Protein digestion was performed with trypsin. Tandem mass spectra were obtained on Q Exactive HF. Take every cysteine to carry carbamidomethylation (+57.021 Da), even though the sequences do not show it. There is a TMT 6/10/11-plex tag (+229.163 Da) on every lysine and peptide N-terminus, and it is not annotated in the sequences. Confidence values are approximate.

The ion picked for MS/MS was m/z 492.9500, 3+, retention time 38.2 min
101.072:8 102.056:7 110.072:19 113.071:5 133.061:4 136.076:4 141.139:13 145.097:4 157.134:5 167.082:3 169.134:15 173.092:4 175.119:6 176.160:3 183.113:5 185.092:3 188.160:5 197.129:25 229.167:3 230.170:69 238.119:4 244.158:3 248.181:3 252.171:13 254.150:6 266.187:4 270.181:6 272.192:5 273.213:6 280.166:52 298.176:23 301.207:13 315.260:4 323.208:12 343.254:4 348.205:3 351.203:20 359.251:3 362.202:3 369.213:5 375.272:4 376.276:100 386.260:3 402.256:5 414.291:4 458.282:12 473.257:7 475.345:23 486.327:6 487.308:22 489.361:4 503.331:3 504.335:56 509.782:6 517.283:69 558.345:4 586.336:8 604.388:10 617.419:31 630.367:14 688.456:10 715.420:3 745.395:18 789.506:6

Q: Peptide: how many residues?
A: The peptide has 9 residues.

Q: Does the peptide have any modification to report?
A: No, there is none to report.

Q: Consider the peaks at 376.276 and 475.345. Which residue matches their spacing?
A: It works out to 99.069, which fits valine (V) (residue mass 99.068).

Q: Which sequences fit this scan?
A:
1) ATDLDQEVK 0.99

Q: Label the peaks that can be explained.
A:
* 376.28 = y(1)
* 475.35 = y(2)
* 604.39 = y(3)
* 301.21 = b(1)
* 402.26 = b(2)
* 517.28 = b(3)
* 630.37 = b(4)
* 745.40 = b(5)
* 359.25 = y(1)-NH3
* 715.42 = y(4)-NH3
* 273.21 = a(1)
* 101.07 = Imm-Q
* 102.06 = Imm-E
* 230.17 = tag ion

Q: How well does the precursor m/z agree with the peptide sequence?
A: From the calculated m/z, 492.9485, an error of +3.0 ppm follows.

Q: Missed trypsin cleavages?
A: No.

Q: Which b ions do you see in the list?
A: b1, b2, b3, b4 and b5.